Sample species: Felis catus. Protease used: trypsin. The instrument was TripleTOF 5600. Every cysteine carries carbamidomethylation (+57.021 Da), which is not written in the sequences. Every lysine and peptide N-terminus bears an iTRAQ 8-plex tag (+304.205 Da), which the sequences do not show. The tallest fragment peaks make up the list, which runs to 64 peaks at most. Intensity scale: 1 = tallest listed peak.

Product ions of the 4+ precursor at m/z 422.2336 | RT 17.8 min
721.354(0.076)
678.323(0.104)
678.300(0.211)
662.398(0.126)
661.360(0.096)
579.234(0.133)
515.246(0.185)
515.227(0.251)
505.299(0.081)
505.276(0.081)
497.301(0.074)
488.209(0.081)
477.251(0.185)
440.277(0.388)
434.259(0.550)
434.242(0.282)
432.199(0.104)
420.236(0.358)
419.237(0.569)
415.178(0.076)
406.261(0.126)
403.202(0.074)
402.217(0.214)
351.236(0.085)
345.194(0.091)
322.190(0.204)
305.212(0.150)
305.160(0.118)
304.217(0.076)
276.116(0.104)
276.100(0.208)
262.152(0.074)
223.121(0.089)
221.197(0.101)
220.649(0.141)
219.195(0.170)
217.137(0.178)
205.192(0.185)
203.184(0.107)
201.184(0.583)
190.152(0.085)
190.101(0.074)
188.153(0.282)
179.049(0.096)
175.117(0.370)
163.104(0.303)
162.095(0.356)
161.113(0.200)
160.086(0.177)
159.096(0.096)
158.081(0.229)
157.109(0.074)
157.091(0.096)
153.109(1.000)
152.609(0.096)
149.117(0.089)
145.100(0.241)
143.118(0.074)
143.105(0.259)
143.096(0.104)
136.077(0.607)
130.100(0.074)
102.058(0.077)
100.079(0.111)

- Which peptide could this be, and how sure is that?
  1. EATDNKPFR 90%

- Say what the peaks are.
  157.109 = y(1)-H2O, 175.117 = y(1), 305.160 = y(2)-NH3, 305.212 = whole tag, 322.190 = y(2), 402.217 = y(3)-NH3, 406.261 = a(1), 419.237 = y(3), 434.259 = b(1), 505.299 = b(2), 721.354 = b(4)

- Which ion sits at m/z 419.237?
  m/z 419.237 is labelled y(3), which refers to the last 3 residues (PFR), charge 1+.

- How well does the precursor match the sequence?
  The theoretical value, m/z 422.2412, yields a relative error of -18.1 ppm.